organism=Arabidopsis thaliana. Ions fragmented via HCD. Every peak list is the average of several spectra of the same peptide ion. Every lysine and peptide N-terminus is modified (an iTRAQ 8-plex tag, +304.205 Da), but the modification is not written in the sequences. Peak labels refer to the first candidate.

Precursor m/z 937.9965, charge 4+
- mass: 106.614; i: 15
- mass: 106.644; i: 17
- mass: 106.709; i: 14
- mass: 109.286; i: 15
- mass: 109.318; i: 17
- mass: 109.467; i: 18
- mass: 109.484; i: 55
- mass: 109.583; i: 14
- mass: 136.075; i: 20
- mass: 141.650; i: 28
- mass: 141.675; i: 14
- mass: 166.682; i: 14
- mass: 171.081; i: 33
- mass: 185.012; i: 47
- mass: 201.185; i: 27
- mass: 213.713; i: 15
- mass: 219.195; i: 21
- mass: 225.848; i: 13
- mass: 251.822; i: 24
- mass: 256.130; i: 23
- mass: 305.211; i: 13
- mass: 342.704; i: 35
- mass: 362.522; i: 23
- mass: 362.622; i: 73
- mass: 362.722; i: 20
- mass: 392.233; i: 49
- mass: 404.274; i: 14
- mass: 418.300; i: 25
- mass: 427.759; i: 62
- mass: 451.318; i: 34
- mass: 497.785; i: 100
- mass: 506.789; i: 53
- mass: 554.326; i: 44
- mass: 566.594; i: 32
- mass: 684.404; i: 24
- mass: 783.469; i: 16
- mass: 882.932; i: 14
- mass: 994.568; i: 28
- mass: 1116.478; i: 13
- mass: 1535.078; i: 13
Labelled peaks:
y1 451.318
b1 418.300
b3 684.404
b3++ 342.704
b4 783.469
b4++ 392.233
b5++ 427.759
b7++ 506.789
b7-H2O 994.568
b7-H2O++ 497.785
b8-H2O++ 554.326
internal PSA 256.130
Y immonium 136.075
whole tag 305.211
Candidate peptides:
- LHEVAASLIAAYDSGEIPSALEEGQGAWQK	60%